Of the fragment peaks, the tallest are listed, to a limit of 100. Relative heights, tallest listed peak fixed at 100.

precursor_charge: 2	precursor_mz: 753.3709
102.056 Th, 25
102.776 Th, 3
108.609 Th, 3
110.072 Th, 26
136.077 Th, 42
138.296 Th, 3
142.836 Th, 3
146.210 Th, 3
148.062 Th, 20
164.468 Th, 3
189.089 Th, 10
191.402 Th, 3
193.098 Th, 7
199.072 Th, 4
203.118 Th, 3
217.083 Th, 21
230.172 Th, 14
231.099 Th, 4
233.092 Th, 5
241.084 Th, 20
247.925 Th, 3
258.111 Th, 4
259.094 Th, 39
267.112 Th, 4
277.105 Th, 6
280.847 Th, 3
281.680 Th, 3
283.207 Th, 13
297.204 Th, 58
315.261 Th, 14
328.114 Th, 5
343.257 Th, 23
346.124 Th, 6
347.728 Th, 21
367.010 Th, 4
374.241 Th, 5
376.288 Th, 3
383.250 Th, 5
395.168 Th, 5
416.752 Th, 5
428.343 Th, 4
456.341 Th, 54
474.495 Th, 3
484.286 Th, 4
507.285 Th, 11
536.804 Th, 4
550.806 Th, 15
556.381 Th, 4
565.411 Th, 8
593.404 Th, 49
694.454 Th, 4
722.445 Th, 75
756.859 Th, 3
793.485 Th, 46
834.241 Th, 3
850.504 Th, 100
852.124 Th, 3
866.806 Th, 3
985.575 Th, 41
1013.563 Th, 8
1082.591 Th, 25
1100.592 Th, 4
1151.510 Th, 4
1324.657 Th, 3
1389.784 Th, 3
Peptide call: [TMT6plex]-IIHEAGYSEEE (prob. 99%)
Elemental formula: C63[13C]4H101N14[15N]O24; Mass error: +1.6 ppm; Matched intensity: 77%; Bond coverage: 10 of 10; Taxon: Mus musculus; Precursor neutral mass: 1504.727 Da; Termini: one end was not made by the enzyme
Assignments: y1+ at 148.062, y2+ at 277.105, b1+ at 343.257, b2+ at 456.341, b3+ at 593.404, b4+ at 722.445, b5+ at 793.485, b6+ at 850.504, b7+ at 1013.563, b7++ at 507.285, b8+ at 1100.592, b8++ at 550.806, y2-H2O+ at 259.094, b6-H2O++ at 416.752, b8-H2O+ at 1082.591, a1+ at 315.261, a2+ at 428.343, a3+ at 565.411, a4+ at 694.454, a7+ at 985.575, internal SE-CO at 189.089, internal SE-H2O at 199.072, internal SE at 217.083, internal EAG at 258.111, internal HE at 267.112, internal SEE-H2O at 328.114, internal SEE at 346.124, internal HEAG at 395.168, E immonium at 102.056, H immonium at 110.072, Y immonium at 136.077, cleaved tag at 230.172

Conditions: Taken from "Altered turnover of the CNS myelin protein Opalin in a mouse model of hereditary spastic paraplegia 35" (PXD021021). The biological source of the sample is Mus musculus. Sample details: material: brain myelin; mixed conditions: wild type and FA2H knockout at 6, 13 and 17 months. Cleavage enzyme: trypsin. MS/MS acquired on LTQ Orbitrap Velos. Fragment peaks have been charge-reduced to 1+ wherever their charge could be determined.